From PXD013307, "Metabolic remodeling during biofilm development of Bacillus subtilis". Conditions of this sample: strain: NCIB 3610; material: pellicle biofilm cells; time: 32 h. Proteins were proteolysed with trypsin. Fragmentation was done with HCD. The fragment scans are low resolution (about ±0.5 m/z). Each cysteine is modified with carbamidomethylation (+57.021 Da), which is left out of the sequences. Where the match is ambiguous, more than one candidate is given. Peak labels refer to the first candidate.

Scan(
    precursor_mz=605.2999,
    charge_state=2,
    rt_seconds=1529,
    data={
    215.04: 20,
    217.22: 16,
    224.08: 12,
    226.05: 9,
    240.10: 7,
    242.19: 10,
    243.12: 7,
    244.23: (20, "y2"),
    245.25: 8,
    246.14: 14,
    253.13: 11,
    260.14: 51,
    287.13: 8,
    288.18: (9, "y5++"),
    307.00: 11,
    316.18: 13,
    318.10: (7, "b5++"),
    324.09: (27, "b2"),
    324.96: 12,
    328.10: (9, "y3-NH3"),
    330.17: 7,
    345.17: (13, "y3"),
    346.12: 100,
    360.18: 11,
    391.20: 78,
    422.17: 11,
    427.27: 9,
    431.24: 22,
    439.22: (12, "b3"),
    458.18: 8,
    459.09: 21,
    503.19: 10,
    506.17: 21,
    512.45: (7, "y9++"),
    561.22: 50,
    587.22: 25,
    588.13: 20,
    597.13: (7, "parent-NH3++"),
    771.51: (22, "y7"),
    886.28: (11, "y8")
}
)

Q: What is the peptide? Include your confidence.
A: WHDPVTETPK (very strong)

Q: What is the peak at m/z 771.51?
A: m/z 771.51, ion y7, the last 7 residues (PVTETPK), charge 1+.

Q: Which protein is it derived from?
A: Laccase (cotA, P07788), residues 393 to 402.

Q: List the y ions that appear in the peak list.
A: y2, y3, y5, y7, y8 and y9.

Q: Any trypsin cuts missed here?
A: Zero.